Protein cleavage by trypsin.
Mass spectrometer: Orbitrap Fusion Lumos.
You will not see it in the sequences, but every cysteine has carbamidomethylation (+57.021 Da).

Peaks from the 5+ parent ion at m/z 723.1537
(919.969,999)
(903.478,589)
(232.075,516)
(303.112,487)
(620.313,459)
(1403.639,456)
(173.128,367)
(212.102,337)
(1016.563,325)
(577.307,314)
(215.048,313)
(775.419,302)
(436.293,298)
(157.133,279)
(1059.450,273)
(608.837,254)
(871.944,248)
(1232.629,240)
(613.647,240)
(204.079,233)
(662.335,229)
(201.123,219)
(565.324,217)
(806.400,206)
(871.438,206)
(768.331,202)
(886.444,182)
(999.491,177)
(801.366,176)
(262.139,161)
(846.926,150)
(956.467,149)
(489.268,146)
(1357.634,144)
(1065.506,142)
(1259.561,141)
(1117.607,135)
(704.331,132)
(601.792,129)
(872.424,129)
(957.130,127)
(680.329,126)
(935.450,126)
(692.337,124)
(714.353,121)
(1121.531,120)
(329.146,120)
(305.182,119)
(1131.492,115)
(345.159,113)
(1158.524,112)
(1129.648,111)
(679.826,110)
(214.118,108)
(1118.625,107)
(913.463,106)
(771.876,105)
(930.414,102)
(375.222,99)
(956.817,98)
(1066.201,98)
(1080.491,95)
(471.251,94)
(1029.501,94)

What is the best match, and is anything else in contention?
ACALSIEESCRPGDKVPPIKPNAGEESVMNLDK
Match probability: 99%

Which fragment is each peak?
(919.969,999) y17(2+)
(903.478,589) unknown
(232.075,516) b2
(303.112,487) b3
(620.313,459) y5
(1403.639,456) y13
(173.128,367) unknown
(212.102,337) unknown
(1016.563,325) unknown
(577.307,314) unknown
(215.048,313) unknown
(775.419,302) unknown
(436.293,298) int. PPIK
(157.133,279) unknown
(1059.450,273) unknown
(608.837,254) unknown
(871.944,248) y16(2+)+i
(1232.629,240) unknown
(613.647,240) y17(3+)
(204.079,233) a2
(662.335,229) unknown
(201.123,219) unknown
(565.324,217) unknown
(806.400,206) y7
(871.438,206) y16(2+)
(768.331,202) unknown
(886.444,182) unknown
(999.491,177) y27(3+)
(801.366,176) unknown
(262.139,161) y2
(846.926,150) unknown
(956.467,149) y26(3+)
(489.268,146) y4
(1357.634,144) unknown
(1065.506,142) unknown
(1259.561,141) b11-H2O
(1117.607,135) unknown
(704.331,132) unknown
(601.792,129) unknown
(872.424,129) unknown
(957.130,127) unknown
(680.329,126) unknown
(935.450,126) y8
(692.337,124) unknown
(714.353,121) unknown
(1121.531,120) y10
(329.146,120) unknown
(305.182,119) unknown
(1131.492,115) unknown
(345.159,113) int. CAL
(1158.524,112) unknown
(1129.648,111) unknown
(679.826,110) unknown
(214.118,108) unknown
(1118.625,107) unknown
(913.463,106) y25(3+)
(771.876,105) unknown
(930.414,102) unknown
(375.222,99) y3
(956.817,98) unknown
(1066.201,98) y29(3+)
(1080.491,95) unknown
(471.251,94) y4-H2O
(1029.501,94) unknown

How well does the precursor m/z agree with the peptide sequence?
Since the calculated m/z is 723.1559, the error works out to -3.0 ppm.